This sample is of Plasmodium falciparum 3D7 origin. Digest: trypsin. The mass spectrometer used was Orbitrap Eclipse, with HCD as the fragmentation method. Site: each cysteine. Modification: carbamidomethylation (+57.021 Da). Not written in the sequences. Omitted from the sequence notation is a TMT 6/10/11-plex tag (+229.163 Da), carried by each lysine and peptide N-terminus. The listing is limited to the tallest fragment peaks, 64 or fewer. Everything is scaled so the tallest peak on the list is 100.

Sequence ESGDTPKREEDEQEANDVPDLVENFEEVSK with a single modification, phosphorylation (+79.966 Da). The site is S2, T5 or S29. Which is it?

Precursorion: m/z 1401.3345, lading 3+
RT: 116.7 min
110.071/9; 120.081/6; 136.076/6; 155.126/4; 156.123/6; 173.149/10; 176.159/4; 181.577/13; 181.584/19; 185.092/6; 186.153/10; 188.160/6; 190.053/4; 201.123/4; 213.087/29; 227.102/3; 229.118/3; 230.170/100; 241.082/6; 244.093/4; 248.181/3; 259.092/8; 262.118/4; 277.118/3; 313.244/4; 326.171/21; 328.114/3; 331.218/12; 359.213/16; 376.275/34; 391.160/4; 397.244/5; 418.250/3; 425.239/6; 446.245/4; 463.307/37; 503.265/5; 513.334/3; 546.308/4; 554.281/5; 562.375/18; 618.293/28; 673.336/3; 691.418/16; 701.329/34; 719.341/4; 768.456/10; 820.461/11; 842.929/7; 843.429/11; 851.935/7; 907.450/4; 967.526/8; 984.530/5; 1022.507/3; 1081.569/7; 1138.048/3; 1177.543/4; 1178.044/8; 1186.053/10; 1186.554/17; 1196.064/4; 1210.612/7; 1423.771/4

It is on T5, making the peptide ESGDT(ph)PKREEDEQEANDVPDLVENFEEVSK. On the basis of b2 at 446.245, b3 at 503.265 and b4 at 618.293, the site that fits is T5, not S2. Looking at y2 at 463.307, y3 at 562.375 and y4 at 691.418, the match is with T5, not with S29.

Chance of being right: 0.99
Annotation: 376.275 -> y1, 463.307 -> y2, 562.375 -> y3, 691.418 -> y4, 820.461 -> y5, 967.526 -> y6, 1081.569 -> y7, 1210.612 -> y8, 359.213 -> b1, 446.245 -> b2, 503.265 -> b3, 618.293 -> b4, 701.329 -> b5-H3PO4, 842.929 -> b11-H3PO4++, 907.450 -> b12-H3PO4++, 1186.053 -> b17-H3PO4++, 331.218 -> a1, 418.250 -> a2, 185.092 -> int. PD-CO, 201.123 -> int. DL-CO, 213.087 -> int. PD, 229.118 -> int. DL, 241.082 -> int. EE-H2O, 244.093 -> int. EN, 259.092 -> int. EE, 262.118 -> int. NF, 277.118 -> int. FE, 326.171 -> int. PDL, 391.160 -> int. ENF, 425.239 -> int. VPDL, 554.281 -> int. PDLVE, 984.530 -> int. PKREED, 120.081 -> imm. F, 230.170 -> tag ion, 843.429 -> b11-H3PO4++ isotope, 1186.554 -> b17-H3PO4++ isotope